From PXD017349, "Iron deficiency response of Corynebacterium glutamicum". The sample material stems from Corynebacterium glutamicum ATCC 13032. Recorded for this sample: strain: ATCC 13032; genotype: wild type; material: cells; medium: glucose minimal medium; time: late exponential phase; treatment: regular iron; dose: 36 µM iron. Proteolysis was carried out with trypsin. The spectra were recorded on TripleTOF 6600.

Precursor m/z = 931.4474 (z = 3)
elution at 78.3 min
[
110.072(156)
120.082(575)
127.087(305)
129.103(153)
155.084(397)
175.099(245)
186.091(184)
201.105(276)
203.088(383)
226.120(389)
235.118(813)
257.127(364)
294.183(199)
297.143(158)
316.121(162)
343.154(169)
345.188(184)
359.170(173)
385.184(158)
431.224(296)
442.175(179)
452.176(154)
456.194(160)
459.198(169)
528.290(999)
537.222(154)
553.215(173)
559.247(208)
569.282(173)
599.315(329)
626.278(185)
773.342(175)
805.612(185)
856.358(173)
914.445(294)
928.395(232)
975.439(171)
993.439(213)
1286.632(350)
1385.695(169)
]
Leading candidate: AMANAQGEATFTTLVPGAFADEAPHFK (prob. 90%)
PTMs: none
Elemental formula: C125H186N32O39S
Explained intensity: 48%
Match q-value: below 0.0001
Source protein: Protocatechuate 3,4-dioxygenase beta subunit (Cgl2397, Q8NN16)
Location: 111-137
Order not fixed by the main ion series: A1-M2, A3-A5, Q6-E8, A9-L14, P16-F19, A20-A23, P24-H25, F26-K27
Interpreted peaks:
[
110.072(156) (imm H)
120.082(575) (imm F)
127.087(305) (?)
129.103(153) (y1-H2O)
155.084(397) (?)
175.099(245) (?)
186.091(184) (?)
201.105(276) (?)
203.088(383) (b2)
226.120(389) (internal PGA)
235.118(813) (?)
257.127(364) (internal ANA)
294.183(199) (y2)
297.143(158) (?)
316.121(162) (?)
343.154(169) (?)
345.188(184) (?)
359.170(173) (?)
385.184(158) (internal ANAQ)
431.224(296) (?)
442.175(179) (b5-NH3)
452.176(154) (?)
456.194(160) (?)
459.198(169) (b5)
528.290(999) (y4)
537.222(154) (?)
553.215(173) (?)
559.247(208) (?)
569.282(173) (?)
599.315(329) (?)
626.278(185) (b7-H2O)
773.342(175) (b8)
805.612(185) (?)
856.358(173) (?)
914.445(294) (y8)
928.395(232) (b10-NH3)
975.439(171) (?)
993.439(213) (?)
1286.632(350) (y12)
1385.695(169) (y13)
]